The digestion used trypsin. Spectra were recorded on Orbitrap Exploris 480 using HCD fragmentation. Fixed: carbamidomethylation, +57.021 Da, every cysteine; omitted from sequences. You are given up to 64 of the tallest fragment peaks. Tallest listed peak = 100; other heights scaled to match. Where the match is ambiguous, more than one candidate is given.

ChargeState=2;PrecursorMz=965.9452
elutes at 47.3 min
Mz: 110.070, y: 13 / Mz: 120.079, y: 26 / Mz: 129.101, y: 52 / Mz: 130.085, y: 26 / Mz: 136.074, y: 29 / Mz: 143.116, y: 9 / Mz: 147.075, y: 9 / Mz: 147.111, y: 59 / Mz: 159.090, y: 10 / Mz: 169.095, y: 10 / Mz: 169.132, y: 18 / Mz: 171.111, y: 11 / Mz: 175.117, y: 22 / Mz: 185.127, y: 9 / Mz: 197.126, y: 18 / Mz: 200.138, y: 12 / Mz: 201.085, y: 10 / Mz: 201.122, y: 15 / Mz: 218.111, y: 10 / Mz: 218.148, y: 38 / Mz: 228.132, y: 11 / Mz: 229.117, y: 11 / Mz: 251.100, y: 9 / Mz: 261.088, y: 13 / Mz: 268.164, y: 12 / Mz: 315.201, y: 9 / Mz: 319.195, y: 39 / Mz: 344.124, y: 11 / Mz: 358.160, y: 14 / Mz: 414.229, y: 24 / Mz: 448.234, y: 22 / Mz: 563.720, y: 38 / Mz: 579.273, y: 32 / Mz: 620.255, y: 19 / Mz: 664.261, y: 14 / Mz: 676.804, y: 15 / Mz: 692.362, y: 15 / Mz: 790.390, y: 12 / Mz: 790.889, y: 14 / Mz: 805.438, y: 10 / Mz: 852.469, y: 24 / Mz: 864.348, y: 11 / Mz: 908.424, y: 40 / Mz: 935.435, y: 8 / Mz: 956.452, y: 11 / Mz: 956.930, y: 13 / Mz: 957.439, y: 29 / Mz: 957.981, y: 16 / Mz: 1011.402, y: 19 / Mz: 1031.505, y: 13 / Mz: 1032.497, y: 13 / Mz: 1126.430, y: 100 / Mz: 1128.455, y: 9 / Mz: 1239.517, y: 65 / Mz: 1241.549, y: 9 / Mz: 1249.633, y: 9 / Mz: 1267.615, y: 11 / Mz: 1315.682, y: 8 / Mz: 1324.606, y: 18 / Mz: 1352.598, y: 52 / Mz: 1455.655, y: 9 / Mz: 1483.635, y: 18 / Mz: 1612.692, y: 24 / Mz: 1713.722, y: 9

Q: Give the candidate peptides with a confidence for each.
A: DYGRGDEAFDIIMETAK, probability 99%

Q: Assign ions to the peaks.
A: 147.11 is y1 | 218.15 is y2 | 319.20 is y3 | 448.23 is y4 | 579.27 is y5 | 692.36 is y6 | 805.44 is y7 | 1267.62 is y11 | 908.42 is y16++ | 664.26 is b6 | 864.35 is b8 | 1011.40 is b9 | 1126.43 is b10 | 563.72 is b10++ | 1239.52 is b11 | 620.26 is b11++ | 1352.60 is b12 | 676.80 is b12++ | 1483.64 is b13 | 1612.69 is b14 | 1713.72 is b15 | 129.10 is y1-H2O | 130.09 is y1-NH3 | 200.14 is y2-H2O | 201.12 is y2-NH3 | 261.09 is b2-H2O | 251.10 is a2 | 1324.61 is a12 | 956.93 is precursor-H2O++ | 201.09 is int(EA) | 229.12 is int(DI) | 120.08 is imm(F) | 136.07 is imm(Y) | 957.44 is precursor-H2O++ isotope

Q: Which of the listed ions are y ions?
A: y1, y2, y3, y4, y5, y6, y7, y11 and y16.

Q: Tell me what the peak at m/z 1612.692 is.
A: mz=1612.692; ion=b14; description=the first 14 residues (DYGRGDEAFDIIME), charge 1+

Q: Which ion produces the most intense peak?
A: The peak at m/z 1126.430 belongs to b10, i.e. the first 10 residues (DYGRGDEAFD), charge 1+.

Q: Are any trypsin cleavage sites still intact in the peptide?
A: 1; cleavage was missed after R4.